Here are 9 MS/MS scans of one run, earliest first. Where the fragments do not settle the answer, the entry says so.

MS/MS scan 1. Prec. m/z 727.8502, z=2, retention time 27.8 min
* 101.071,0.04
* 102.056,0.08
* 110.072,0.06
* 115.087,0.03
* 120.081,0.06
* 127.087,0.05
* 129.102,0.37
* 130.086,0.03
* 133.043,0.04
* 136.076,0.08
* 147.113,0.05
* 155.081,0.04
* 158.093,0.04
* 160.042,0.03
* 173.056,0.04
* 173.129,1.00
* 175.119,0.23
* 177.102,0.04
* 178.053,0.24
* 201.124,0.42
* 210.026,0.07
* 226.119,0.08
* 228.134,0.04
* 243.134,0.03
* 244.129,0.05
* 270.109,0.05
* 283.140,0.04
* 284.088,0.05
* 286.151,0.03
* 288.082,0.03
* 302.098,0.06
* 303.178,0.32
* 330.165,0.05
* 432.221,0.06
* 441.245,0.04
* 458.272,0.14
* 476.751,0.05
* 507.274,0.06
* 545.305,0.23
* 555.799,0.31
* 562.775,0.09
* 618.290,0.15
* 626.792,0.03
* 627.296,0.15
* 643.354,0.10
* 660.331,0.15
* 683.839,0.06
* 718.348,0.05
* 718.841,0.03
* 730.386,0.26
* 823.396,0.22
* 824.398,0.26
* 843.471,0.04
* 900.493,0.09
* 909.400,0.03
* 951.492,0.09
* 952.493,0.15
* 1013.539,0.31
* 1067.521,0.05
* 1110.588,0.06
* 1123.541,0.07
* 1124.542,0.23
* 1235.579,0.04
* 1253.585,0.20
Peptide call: GDDGPP[Oxidation]GISGQP[Oxidation]GLR - moderate, 75%; anything else - very low, 25%
Peak annotations:
y1	175.119
y4	458.272
y6	643.354
y7	730.386
y8	843.471
y9	900.493
y10	1013.539
y10++	507.274
y11	1110.588
y11++	555.799
b2	173.056
b3	288.082
y1-NH3	158.093
y4-NH3	441.245
precursor-H2O++	718.841
internal DGP	270.109
Imm-Q	101.071

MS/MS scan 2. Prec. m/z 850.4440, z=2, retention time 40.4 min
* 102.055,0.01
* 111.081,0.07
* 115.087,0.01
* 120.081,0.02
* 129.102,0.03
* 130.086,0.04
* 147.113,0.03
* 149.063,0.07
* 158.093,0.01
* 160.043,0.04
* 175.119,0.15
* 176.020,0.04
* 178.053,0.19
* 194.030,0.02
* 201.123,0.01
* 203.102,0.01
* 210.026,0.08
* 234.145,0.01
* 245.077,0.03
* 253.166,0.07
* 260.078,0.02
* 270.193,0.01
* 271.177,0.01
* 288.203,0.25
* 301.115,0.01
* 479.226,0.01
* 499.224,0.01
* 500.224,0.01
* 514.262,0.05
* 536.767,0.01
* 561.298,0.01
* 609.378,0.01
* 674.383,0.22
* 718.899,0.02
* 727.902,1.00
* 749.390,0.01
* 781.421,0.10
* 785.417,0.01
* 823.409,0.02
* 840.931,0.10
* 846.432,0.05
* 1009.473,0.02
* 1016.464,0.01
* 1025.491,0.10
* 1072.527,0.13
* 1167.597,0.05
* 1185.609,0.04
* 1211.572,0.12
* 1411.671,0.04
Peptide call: EDIRLPEGDIGSEIR as its M+1 isotope - very high, 99%
Peak annotations:
y1	175.119
y2	288.203
y5	561.298
y6	674.383
y8	846.432
y10	1072.527
y10++	536.767
y11	1185.609
y13++	727.902
y14++	785.417
b2	245.077
b4	514.262
b9	1025.491
b13	1411.671
y1-NH3	158.093
y2-H2O	270.193
y2-NH3	271.177
y11-H2O	1167.597
y13-H2O++	718.899
a1	102.055
precursor-H2O++	840.931

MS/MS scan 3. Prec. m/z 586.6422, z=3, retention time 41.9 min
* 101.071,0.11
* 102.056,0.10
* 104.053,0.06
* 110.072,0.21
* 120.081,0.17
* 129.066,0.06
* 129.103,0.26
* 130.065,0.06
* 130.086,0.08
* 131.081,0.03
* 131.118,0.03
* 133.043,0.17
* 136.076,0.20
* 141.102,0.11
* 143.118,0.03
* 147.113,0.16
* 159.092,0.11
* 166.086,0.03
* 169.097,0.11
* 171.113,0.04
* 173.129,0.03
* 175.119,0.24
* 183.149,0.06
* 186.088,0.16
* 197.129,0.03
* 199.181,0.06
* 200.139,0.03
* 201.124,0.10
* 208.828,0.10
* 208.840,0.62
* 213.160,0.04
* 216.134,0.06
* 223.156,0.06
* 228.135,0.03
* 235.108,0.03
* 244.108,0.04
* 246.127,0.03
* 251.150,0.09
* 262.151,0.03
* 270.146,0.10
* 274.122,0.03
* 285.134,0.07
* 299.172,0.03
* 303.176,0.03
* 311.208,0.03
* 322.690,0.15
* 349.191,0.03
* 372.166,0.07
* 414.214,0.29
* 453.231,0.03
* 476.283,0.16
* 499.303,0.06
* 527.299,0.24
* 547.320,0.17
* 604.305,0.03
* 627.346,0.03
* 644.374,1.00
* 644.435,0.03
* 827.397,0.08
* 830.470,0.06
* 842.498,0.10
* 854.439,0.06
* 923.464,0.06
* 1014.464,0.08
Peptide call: YLHLPTEC[Carbamidomethyl]VPATLSR as its M+1 isotope - very high, 99%
Peak annotations:
y1	175.119
y2	262.151
y4	476.283
y5	547.320
y6	644.374
y6++	322.690
b3	414.214
b4	527.299
b7	854.439
b8	1014.464
y6-NH3	627.346
a4	499.303
internal PA-CO	141.102
internal PA	169.097
internal LS-CO	173.129
internal VP	197.129
internal LS	201.124
internal LH-CO	223.156
internal LH	251.150
internal PAT	270.146
Imm-E	102.056
Imm-H	110.072
Imm-C(cam)	133.043
Imm-Y	136.076

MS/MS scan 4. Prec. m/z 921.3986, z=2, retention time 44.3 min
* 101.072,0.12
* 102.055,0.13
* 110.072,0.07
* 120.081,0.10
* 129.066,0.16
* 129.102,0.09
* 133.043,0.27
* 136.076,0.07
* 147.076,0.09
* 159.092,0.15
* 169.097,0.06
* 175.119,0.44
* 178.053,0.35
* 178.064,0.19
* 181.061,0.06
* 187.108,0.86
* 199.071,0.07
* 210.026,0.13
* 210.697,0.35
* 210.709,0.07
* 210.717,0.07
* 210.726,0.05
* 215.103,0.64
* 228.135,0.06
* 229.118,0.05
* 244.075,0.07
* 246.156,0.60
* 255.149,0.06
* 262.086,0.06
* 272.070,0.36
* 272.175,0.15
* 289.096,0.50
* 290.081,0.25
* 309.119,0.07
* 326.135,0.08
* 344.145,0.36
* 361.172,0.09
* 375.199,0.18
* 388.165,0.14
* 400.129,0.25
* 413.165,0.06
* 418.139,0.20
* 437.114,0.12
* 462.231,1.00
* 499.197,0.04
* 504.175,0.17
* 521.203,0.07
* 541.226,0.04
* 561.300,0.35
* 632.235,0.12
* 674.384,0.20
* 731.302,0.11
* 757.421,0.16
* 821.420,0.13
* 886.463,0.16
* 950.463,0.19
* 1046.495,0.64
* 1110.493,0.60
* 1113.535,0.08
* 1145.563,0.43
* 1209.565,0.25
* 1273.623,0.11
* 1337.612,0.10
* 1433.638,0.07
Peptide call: DVEC[Carbamidomethyl]QVC[Carbamidomethyl]EM[Oxidation]LVSEAR as its M+1 isotope - very high, 99%
Peak annotations:
y1	175.119
y2	246.156
y3	375.199
y4	462.231
y5	561.300
y6	674.384
y7	821.420
y8	950.463
y9	1110.493
y10	1209.565
y11	1337.612
b2	215.103
b3	344.145
b4	504.175
b5	632.235
b6	731.302
y7-CH4SO	757.421
y8-CH4SO	886.463
y9-CH4SO	1046.495
y10-CH4SO	1145.563
y11-CH4SO	1273.623
b3-H2O	326.135
a2	187.108
internal QV	228.135
internal VE	229.118
internal EC[Carbamidomethyl]-CO	262.086
internal EC[Carbamidomethyl]-H2O	272.070
internal C[Carbamidomethyl]Q	289.096
internal EC[Carbamidomethyl]	290.081
internal C[Carbamidomethyl]QV	388.165
internal EC[Carbamidomethyl]Q-H2O	400.129
internal EC[Carbamidomethyl]Q	418.139
internal C[Carbamidomethyl]EM[Oxidation]	437.114
Imm-Q	101.072
Imm-E	102.055
Imm-C(cam)	133.043

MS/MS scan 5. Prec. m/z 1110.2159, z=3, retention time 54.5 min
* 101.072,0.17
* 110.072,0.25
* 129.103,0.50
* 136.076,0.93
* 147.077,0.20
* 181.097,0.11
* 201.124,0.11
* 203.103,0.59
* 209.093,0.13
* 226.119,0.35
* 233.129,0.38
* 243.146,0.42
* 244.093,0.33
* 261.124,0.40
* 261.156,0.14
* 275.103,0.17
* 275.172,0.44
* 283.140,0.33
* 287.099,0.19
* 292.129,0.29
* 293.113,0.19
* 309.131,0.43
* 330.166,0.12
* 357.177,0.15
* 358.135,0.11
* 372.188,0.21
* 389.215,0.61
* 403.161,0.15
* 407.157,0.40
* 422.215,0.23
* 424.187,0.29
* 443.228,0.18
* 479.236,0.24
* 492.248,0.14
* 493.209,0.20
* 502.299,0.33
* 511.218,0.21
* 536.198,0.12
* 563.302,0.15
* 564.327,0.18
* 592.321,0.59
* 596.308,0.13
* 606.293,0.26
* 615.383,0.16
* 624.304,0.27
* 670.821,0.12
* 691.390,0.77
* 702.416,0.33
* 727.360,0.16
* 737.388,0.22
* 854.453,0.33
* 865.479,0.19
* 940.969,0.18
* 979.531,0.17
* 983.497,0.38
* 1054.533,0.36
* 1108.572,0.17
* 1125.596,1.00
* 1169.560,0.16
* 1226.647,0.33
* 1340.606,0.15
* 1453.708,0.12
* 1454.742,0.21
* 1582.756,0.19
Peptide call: unknown

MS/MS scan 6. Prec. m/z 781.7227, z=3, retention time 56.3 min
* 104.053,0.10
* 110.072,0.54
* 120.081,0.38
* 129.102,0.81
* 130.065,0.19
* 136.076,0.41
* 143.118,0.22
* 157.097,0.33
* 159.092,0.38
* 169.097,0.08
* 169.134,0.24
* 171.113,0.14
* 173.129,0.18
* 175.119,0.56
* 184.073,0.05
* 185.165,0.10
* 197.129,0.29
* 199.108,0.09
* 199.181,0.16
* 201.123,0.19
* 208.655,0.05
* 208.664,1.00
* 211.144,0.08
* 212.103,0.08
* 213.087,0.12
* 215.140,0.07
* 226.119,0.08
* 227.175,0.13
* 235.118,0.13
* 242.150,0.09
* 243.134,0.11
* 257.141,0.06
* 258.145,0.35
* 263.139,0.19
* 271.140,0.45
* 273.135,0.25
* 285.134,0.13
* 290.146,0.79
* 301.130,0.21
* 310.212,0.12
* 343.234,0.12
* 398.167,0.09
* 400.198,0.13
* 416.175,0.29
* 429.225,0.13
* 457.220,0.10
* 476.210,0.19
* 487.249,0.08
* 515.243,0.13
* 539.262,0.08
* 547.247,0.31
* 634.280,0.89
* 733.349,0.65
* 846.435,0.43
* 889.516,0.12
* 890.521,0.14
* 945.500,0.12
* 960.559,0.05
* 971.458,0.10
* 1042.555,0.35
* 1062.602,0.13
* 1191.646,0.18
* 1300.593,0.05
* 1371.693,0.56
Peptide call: GVNWVMFHPTMPVIVSAADDR as its M+1 isotope - very high, 99%
Peak annotations:
y1	175.119
y2	290.146
y4	476.210
y5	547.247
y6	634.280
y7	733.349
y8	846.435
y9	945.500
y10	1042.555
y13	1371.693
b2	157.097
b3	271.140
b4	457.220
b8	971.458
b11	1300.593
b5-NH3	539.262
a2	129.102
a4	429.225
internal PV-CO	169.134
internal PT-CO	171.113
internal PV	197.129
internal PT	199.108
internal HP	235.118
internal FH-CO	257.141
internal VSA	258.145
internal NW-CO	273.135
internal FH	285.134
internal NW	301.130
internal PVI	310.212
internal VNW	400.198
internal MFH	416.175
internal VMFH	515.243
Imm-M	104.053
Imm-H	110.072
Imm-F	120.081
Imm-W	159.092

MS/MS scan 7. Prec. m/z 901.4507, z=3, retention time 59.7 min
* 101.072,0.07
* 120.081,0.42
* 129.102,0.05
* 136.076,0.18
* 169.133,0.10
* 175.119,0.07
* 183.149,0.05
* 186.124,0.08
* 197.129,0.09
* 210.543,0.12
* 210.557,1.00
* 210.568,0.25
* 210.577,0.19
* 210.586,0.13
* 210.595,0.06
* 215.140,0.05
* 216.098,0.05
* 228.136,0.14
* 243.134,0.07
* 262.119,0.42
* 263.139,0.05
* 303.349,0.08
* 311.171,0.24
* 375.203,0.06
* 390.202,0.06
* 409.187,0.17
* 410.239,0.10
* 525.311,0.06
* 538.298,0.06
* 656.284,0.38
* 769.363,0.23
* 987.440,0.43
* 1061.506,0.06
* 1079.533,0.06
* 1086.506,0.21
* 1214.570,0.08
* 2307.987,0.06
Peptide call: FNFINTNNLPVNVQVSMLGC[Carbamidomethyl]YTR as its M+1 isotope - high, 85%; anything else - very low, 15%
Peak annotations:
y1	175.119
y5	656.284
y6	769.363
y8	987.440
y9	1086.506
y10	1214.570
b2	262.119
b3	409.187
b9-NH3	1061.506
internal PV-CO	169.133
internal PV	197.129
internal NT	216.098
internal IN	228.136
internal PVN	311.171
internal NFI	375.203
internal PVNV	410.239
internal PVNVQ	538.298
Imm-Q	101.072
Imm-F	120.081
Imm-Y	136.076

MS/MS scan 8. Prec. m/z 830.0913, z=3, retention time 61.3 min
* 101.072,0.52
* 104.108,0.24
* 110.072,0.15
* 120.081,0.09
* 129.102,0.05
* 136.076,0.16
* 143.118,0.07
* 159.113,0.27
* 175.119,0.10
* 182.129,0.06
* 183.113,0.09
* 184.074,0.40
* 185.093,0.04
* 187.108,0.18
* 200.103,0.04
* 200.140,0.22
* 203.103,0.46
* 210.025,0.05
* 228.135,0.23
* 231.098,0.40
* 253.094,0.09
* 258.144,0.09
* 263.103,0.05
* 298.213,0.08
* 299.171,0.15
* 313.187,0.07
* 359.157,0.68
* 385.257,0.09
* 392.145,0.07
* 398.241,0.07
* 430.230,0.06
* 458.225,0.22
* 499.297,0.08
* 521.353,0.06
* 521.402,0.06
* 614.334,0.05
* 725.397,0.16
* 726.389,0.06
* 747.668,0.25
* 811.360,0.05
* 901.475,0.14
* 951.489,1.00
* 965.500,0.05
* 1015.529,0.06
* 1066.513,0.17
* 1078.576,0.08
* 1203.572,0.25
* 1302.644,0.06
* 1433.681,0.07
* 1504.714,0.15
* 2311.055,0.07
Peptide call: TEQVVQ[Deamidated]ALIAMVHDPEPENPLR as its M+1 isotope - moderate, 80%; TEQVVQALIAMVHDPEPENPLR as its M+2 isotope - very low, 5%
The 1 Da shift has two readings: isotope or deamidation.
Peak annotations under the best match:
y1	175.119
y3	385.257
y4	499.297
y6	725.397
y8	951.489
y9	1066.513
y10	1203.572
y11	1302.644
y12	1433.681
y13	1504.714
y16++	901.475
y18++	1015.529
b2	231.098
b3	359.157
b4	458.225
a2	203.103
a4	430.230
internal QV-CO	200.140
internal QV	228.135
internal HD	253.094
internal ALI	298.213
Imm-Q	101.072
Imm-H	110.072

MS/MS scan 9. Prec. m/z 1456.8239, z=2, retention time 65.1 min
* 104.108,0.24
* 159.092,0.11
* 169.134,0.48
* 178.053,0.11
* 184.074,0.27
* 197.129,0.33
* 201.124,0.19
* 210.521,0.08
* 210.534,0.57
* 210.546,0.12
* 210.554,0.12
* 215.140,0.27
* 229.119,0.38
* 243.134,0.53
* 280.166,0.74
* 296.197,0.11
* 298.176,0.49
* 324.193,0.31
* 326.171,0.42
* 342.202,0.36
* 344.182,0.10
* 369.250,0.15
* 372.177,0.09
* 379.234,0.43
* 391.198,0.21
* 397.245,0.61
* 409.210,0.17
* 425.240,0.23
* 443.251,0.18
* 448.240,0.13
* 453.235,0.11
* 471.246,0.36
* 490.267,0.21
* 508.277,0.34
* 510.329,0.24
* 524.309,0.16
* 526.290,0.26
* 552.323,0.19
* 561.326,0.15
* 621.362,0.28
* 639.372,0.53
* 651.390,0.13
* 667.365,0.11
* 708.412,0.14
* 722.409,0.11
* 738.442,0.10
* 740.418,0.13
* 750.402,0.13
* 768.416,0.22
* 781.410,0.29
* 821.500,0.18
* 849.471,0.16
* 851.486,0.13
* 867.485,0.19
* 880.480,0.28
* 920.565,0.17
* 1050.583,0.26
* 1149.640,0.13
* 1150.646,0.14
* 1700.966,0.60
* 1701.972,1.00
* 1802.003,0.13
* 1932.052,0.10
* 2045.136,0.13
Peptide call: EIVEPVTVIETPPLMIVGIVGYIETAK as its M+2 isotope - very high, 99%
Peak annotations:
y4	448.240
y5	561.326
y7	781.410
y8	880.480
y10	1050.583
y16	1700.966
y17	1802.003
b2	243.134
b3	342.202
b4	471.246
b6	667.365
b7	768.416
b8	867.485
y2-NH3	201.124
b3-H2O	324.193
b4-H2O	453.235
b7-H2O	750.402
b8-H2O	849.471
a2	215.140
a4	443.251
a6	639.372
a7	740.418
internal PVT-H2O	280.166
internal PVT	298.176
internal VEP	326.171
internal IET	344.182
internal VGIV	369.250
internal PVTV	397.245
internal VEPV	425.240
internal PVTVI	510.329
internal PPLMI	552.323
internal PPLMIV	651.390
y16 M+1	1701.972

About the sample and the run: Sample species: Macrostomum lignano. The study identifies the proteins behind temporary adhesion in the flatworm Macrostomum lignano. Adhesive footprints from intact and tail-amputated worms, deglycosylated tail tissue, and lectin PNA pull-downs with blocked-lectin controls were analysed by LC-MS/MS after digestion with different proteases. Recorded for this sample: strain: DV1; material: tail tissue; extract: deglycosylated. The proteins had been digested by trypsin. How were the spectra acquired? On Q Exactive, using HCD.